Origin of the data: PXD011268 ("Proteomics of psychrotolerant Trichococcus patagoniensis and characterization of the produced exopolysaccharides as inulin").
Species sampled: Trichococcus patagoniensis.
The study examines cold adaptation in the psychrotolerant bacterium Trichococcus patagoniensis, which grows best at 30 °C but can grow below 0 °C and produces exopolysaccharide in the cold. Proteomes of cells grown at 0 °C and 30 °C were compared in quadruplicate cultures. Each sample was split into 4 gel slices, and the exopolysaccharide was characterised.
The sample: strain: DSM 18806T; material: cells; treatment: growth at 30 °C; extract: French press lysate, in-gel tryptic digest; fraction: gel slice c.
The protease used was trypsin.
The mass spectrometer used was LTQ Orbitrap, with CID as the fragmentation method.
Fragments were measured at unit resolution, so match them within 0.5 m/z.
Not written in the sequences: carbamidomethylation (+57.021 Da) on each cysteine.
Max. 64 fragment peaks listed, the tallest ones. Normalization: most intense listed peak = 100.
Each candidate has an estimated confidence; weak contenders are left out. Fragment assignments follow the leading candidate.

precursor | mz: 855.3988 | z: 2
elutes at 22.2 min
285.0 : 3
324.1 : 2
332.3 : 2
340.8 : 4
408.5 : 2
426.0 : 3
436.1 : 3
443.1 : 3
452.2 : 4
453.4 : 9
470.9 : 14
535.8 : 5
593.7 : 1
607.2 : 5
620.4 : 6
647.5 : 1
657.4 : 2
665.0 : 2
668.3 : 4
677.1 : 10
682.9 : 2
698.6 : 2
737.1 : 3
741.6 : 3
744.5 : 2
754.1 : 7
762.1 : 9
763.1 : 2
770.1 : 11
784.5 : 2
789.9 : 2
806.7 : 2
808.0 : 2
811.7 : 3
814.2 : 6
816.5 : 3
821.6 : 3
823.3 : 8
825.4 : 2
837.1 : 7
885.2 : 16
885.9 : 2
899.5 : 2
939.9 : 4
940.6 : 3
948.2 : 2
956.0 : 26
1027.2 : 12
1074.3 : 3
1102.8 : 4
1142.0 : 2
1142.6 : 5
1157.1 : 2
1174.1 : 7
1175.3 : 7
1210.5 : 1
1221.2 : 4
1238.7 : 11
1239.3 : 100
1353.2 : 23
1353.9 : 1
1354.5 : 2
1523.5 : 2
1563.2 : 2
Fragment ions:
  1239.3 y12
  956.0 y9
  1353.2 y13
  885.2 y8
  470.9 b5
  1027.2 y10
  770.1 y7
  677.1 y13^2
  762.1 y15^2
  754.1 b8
  607.2 y6
  1221.2 y12-H2O
  737.1 b8-NH3
  811.7 y16^2
  808.0 b9-NH3
  1523.5 y15
Candidate sequences: {"SVGLNPDAADYAGM(+15.99)NAK": "99%"}
Calculated monoisotopic mass: 1708.7726 Da | Mass error: +6.1 ppm | Cleavages seen: 9 of 16 | Protein match: Nucleoside ABC transporter membrane protein (C8U37_10730, A0A2T5ILH5) | Species: Trichococcus patagoniensis | Neutral mass: 1708.783 Da | Residues the ladder does not order: G3-L4, P6-D7, A12-K17